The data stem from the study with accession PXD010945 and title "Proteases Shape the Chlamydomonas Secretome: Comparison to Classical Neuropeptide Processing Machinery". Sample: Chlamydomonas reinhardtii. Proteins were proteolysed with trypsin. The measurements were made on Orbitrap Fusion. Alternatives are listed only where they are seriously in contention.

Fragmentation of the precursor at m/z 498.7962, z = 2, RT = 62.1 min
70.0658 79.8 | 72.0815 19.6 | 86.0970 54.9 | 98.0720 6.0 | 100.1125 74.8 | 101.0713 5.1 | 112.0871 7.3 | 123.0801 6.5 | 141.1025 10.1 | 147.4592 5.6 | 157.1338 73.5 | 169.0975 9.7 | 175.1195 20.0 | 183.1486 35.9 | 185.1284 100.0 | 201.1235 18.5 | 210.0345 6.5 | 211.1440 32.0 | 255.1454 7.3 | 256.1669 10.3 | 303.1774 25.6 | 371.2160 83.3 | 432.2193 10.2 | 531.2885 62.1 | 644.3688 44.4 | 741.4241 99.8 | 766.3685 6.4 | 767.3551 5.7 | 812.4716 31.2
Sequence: ALAPLVEQR
Confidence: confident, 99%
Modified residues: none
Molecular formula: C44H77N13O13
Precursor mass error: +1.5 ppm
Source protein: Uncharacterized protein (CHLRE_12g522000v5, A0A2K3D457)
Protein positions: 1287-1295
Species: Chlamydomonas reinhardtii
Neutral mass: 995.578 Da
Fragment assignments:
70.0658 79.8 immonium P | 72.0815 19.6 immonium V | 86.0970 54.9 immonium L/I | 98.0720 6.0 n/a | 100.1125 74.8 n/a | 101.0713 5.1 immonium Q | 112.0871 7.3 immonium R-NH3 | 123.0801 6.5 n/a | 141.1025 10.1 int AP-CO | 147.4592 5.6 n/a | 157.1338 73.5 a2 | 169.0975 9.7 int AP | 175.1195 20.0 y1 | 183.1486 35.9 int PL-CO | 185.1284 100.0 b2 | 201.1235 18.5 n/a | 210.0345 6.5 n/a | 211.1440 32.0 int PL | 255.1454 7.3 n/a | 256.1669 10.3 b3 | 303.1774 25.6 y2 | 371.2160 83.3 y6^2 | 432.2193 10.2 y3 | 531.2885 62.1 y4 | 644.3688 44.4 y5 | 741.4241 99.8 y6 | 766.3685 6.4 n/a | 767.3551 5.7 n/a | 812.4716 31.2 n/a